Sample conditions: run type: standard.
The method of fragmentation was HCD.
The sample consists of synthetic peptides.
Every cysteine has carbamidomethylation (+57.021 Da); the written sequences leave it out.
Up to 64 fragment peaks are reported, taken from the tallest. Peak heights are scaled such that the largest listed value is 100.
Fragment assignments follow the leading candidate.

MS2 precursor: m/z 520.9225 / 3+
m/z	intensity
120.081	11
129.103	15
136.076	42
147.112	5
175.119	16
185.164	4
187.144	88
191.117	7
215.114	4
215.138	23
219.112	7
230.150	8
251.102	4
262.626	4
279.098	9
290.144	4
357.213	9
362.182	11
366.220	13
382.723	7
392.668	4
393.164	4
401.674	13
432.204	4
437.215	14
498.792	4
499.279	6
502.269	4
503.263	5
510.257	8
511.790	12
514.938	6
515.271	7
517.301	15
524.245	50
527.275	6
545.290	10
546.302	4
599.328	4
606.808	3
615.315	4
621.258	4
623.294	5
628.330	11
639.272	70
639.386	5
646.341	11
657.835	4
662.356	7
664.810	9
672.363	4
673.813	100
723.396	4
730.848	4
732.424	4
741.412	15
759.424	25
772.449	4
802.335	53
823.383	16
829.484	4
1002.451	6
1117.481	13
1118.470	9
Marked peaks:
120.081  imm(F)
136.076  imm(Y)
175.119  y1+
187.144  a2+
215.138  b2+
219.112  y3++
230.150  internal-TK
251.102  internal-YD-CO
262.626  y4++
279.098  internal-YD
290.144  y2+
392.668  y6-H2O++
401.674  y6++
437.215  y3+
510.257  b9-H2O++
524.245  y4+
621.258  y5-H2O+
623.294  y10++
628.330  b6-H2O+
639.272  y5+
646.341  b6+
664.810  y11-H2O++
673.813  y11++
741.412  b7-H2O+
759.424  b7+
802.335  y6+
1002.451  y8+
1117.481  y9+
What it could be: {"TITKDSIYDSFDR": "99%"}
Mass error: -0.7 ppm
Observed mass: 1559.746 Da
Residues the ladder does not order: T1-I2